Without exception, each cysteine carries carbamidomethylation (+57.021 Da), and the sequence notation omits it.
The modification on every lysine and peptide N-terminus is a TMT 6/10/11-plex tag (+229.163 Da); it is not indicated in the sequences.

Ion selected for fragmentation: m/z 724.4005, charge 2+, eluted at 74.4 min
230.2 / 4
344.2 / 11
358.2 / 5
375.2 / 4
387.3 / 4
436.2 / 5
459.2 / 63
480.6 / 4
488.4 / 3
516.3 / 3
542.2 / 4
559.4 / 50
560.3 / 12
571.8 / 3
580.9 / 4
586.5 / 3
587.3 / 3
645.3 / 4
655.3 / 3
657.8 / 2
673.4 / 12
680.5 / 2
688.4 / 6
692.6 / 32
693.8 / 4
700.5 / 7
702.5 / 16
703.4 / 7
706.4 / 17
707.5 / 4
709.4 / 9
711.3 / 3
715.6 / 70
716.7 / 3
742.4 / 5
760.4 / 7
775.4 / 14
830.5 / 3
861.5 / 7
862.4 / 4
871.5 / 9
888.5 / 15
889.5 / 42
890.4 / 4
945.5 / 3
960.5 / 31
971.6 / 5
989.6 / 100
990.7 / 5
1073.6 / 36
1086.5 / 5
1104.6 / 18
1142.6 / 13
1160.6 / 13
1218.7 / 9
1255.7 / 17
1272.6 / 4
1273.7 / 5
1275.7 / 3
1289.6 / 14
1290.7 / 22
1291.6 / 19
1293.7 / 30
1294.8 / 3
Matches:
  NDTLSEAISIR [confident]
PTMs: only the fixed ones
Chemical formula: C58[13C]4H107N16[15N]O22
Theoretical neutral mass: 1446.7881 Da
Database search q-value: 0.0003
Protein's organism: Homo sapiens
Stretches of unproven order: none
Fragment ions:
b1: 344.2
y3-NH3: 358.2
y3: 375.2
b2: 459.2
y4: 488.4
b3-H2O: 542.2
y5: 559.4
b3: 560.3
a4: 645.3
b4-H2O: 655.3
b4: 673.4
y6: 688.4
p-H2O++: 715.6
b5-H2O: 742.4
b5: 760.4
y7: 775.4
a6: 861.5
b6-H2O or y8-NH3: 871.5
y8: 888.5
b6: 889.5
b6 M+1: 890.4
b7: 960.5
y9-H2O: 971.6
y9: 989.6
y9 M+1: 990.7
b8: 1073.6
y10-H2O: 1086.5
y10: 1104.6
b9-H2O: 1142.6
b9: 1160.6
b10-H2O: 1255.7
b10: 1273.7

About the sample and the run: Species of origin: Homo sapiens. The sample: fraction: 18. The digest was prepared with trypsin. Fragmentation was carried out by CID, with Orbitrap Fusion Lumos as the instrument. MS2 resolution: low (0.5 m/z tolerance).